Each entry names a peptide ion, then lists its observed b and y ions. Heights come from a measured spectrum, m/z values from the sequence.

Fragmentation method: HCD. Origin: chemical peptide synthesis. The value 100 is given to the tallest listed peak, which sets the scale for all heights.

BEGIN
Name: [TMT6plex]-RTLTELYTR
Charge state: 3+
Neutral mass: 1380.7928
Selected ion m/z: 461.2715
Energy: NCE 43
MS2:
175.119 <91> "y1"
193.639 <21> "b1++"
220.119 <2> "y3++"
244.163 <13> "b2++"
276.167 <26> "y2"
300.705 <3> "b3++"
351.229 <10> "b4++"
386.271 <4> "b1"
415.750 <100> "b5++"
439.230 <46> "y3"
472.292 <23> "b6++"
487.319 <2> "b2"
552.314 <36> "y4"
553.824 <4> "b7++"
600.403 <1> "b3"
604.348 <2> "b8++"
681.357 <16> "y5"
782.404 <12> "y6"
830.493 <14> "b5"
895.488 <4> "y7"
943.577 <4> "b6"
996.536 <4> "y8"
END

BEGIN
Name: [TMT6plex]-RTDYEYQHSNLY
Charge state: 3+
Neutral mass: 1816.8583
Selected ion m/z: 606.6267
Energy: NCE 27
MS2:
182.081 <12> "y1"
295.165 <15> "y2"
301.677 <61> "b3++"
409.208 <3> "y3"
447.730 <9> "b5++"
529.261 <6> "b6++"
593.291 <100> "b7++"
602.346 <6> "b3"
633.299 <9> "y5"
661.820 <73> "b8++"
705.336 <39> "b9++"
762.357 <82> "b10++"
818.899 <18> "b11++"
1057.515 <3> "b6"
1185.574 <24> "b7"
1216.527 <12> "y9"
END

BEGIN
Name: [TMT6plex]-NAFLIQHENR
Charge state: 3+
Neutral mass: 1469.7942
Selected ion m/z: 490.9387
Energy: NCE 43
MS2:
175.119 <15> "y1"
278.135 <6> "y4++"
289.162 <24> "y2"
344.213 <32> "b1"
415.250 <100> "b2"
418.204 <16> "y3"
555.263 <22> "y4"
562.319 <94> "b3"
675.403 <30> "b4"
683.322 <12> "y5"
788.487 <3> "b5"
796.406 <6> "y6"
909.490 <1> "y7"
END

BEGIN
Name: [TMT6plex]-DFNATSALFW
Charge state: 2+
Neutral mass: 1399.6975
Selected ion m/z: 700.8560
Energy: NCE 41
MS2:
205.097 <44> "y1"
345.197 <24> "b1"
352.166 <16> "y2"
492.266 <30> "b2"
606.308 <100> "b3"
677.346 <58> "b4"
778.393 <41> "b5"
865.425 <72> "b6"
936.462 <59> "b7"
1049.547 <11> "b8"
END

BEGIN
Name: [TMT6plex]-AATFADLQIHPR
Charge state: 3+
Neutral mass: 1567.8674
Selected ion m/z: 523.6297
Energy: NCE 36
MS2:
175.119 <28> "y1"
205.119 <15> "y3++"
261.661 <6> "y4++"
272.172 <100> "y2"
301.207 <10> "b1"
325.690 <2> "y5++"
372.244 <23> "b2"
382.232 <7> "y6++"
409.231 <67> "y3"
439.746 <2> "y7++"
473.292 <78> "b3"
475.264 <1> "y8++"
522.315 <73> "y4"
620.361 <62> "b4"
650.373 <50> "y5"
691.398 <18> "b5"
763.457 <16> "y6"
806.425 <98> "b6"
878.484 <16> "y7"
919.509 <12> "b7"
949.521 <5> "y8"
1047.567 <9> "b8"
1160.651 <2> "b9"
END

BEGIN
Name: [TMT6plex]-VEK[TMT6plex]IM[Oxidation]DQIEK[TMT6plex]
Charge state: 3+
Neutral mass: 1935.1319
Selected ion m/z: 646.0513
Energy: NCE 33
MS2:
329.239 <13> "b1"
376.276 <29> "y1"
408.273 <16> "b3++"
458.281 <13> "b2"
464.815 <24> "b4++"
505.318 <33> "y2"
538.333 <13> "b5++"
595.846 <100> "b6++"
618.402 <22> "y3"
659.876 <20> "b7++"
716.418 <9> "b8++"
739.936 <7> "y8++"
746.461 <53> "y4"
780.939 <7> "b9++"
804.458 <9> "y9++"
861.488 <11> "y5"
END

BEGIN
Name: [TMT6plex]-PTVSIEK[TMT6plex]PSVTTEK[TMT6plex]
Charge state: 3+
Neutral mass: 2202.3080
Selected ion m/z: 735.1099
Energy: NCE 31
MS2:
376.276 <20> "y1"
607.381 <30> "b7++"
674.416 <20> "y8++"
699.424 <100> "b9++"
838.995 <10> "y11++"
990.567 <20> "y7"
END

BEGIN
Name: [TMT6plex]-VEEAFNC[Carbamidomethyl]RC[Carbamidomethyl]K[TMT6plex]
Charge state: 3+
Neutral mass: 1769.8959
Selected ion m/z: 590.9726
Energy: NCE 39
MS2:
268.657 <5> "y2++"
329.239 <48> "b1"
346.707 <9> "y3++"
376.276 <64> "y1"
426.723 <12> "y4++"
458.281 <41> "b2"
483.744 <5> "y5++"
536.306 <93> "y2"
587.324 <79> "b3"
592.797 <69> "y7++"
618.306 <17> "b8++"
657.318 <35> "y8++"
658.361 <100> "b4"
698.321 <5> "b9++"
721.840 <56> "y9++"
805.429 <41> "b5"
919.472 <19> "b6"
1079.503 <6> "b7"
END

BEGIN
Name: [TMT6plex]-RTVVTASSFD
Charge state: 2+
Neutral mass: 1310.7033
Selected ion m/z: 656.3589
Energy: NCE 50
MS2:
134.045 <16> "y1"
281.113 <58> "y2"
386.271 <55> "b1"
393.755 <100> "b5++"
429.274 <40> "b6++"
472.790 <14> "b7++"
487.319 <25> "b2"
586.387 <46> "b3"
685.456 <31> "b4"
786.503 <33> "b5"
857.541 <11> "b6"
944.573 <7> "b7"
END

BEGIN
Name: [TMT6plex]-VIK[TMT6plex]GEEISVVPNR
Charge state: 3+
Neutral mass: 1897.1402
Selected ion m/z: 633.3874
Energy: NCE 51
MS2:
175.119 <98> "y1"
289.162 <9> "y2"
329.239 <100> "b1"
386.215 <69> "y3"
400.294 <18> "b3++"
428.805 <10> "b4++"
442.323 <26> "b2"
485.283 <23> "y4"
493.326 <49> "b5++"
557.847 <100> "b6++"
584.352 <10> "y5"
614.389 <8> "b7++"
657.905 <14> "b8++"
671.383 <22> "y6"
784.468 <16> "y7"
785.462 <9> "y12++"
913.510 <5> "y8"
1099.574 <7> "y10"
1114.687 <8> "b6"
END

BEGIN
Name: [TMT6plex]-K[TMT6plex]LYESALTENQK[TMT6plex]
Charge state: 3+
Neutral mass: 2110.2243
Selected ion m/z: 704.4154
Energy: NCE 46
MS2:
294.218 <43> "b1++"
350.760 <38> "b2++"
376.276 <55> "y1"
432.291 <46> "b3++"
496.813 <100> "b4++"
504.334 <26> "y2"
540.329 <87> "b5++"
575.847 <28> "b6++"
587.428 <42> "b1"
618.377 <27> "y3"
632.389 <5> "b7++"
682.913 <3> "b8++"
700.512 <16> "b2"
747.420 <17> "y4"
848.468 <12> "y5"
863.576 <12> "b3"
961.552 <4> "y6"
992.618 <19> "b4"
1079.650 <18> "b5"
1150.687 <8> "b6"
END

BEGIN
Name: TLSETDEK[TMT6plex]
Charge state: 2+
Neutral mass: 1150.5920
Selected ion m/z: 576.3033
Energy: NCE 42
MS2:
215.139 <52> "b2"
302.171 <11> "b3"
361.200 <2> "y4++"
376.276 <74> "y1"
505.318 <100> "y2"
620.345 <60> "y3"
721.393 <64> "y4"
850.436 <15> "y5"
937.468 <55> "y6"
END